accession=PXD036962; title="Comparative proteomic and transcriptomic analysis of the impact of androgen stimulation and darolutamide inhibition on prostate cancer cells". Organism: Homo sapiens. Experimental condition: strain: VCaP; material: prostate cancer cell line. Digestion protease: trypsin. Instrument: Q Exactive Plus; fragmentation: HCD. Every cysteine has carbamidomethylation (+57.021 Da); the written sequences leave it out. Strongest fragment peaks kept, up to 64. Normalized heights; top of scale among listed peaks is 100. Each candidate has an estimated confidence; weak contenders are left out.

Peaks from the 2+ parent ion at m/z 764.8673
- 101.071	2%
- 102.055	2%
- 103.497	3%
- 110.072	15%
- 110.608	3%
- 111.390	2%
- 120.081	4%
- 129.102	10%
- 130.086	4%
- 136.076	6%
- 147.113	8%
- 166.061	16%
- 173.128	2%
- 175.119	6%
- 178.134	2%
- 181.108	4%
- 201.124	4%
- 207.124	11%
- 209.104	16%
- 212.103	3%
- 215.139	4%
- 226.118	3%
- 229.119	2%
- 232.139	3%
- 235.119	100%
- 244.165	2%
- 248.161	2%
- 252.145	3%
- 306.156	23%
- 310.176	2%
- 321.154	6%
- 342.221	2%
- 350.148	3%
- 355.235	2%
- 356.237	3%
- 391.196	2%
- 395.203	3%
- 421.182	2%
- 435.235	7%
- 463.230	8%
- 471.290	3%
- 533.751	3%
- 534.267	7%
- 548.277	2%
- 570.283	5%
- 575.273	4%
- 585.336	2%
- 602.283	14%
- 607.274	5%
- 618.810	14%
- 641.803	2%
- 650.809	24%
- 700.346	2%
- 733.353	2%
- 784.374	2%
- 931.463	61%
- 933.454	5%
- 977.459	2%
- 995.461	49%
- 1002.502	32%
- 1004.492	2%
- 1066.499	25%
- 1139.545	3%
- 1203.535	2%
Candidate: IDPHAPNEM(ox)LYGR
How sure: 99%
Calculated monoisotopic mass: 1527.7140 Da; Mass error: +3.9 ppm; Bond coverage: 8 of 12; Species: Homo sapiens; Order taken from the database: I1-D2, P6-N7, E8-L10
Ions assigned: 102.055 immonium E, 110.072 immonium H, 136.076 immonium Y, 175.119 y1+, 201.124 a2+, 229.119 b2+, 232.139 y2+, 306.156 internal PHA, 350.148 internal DPH, 395.203 y3+, 421.182 internal DPHA, 435.235 a4+, 463.230 b4+, 533.751 y9++, 534.267 b5+, 570.283 y10-CH4SO++, 602.283 y10++, 618.810 y11-CH4SO++, 641.803 y11-H2O++, 650.809 y11++, 784.374 y6+, 931.463 y8-CH4SO+, 977.459 y8-H2O+, 995.461 y8+, 1002.502 y9-CH4SO+, 1066.499 y9+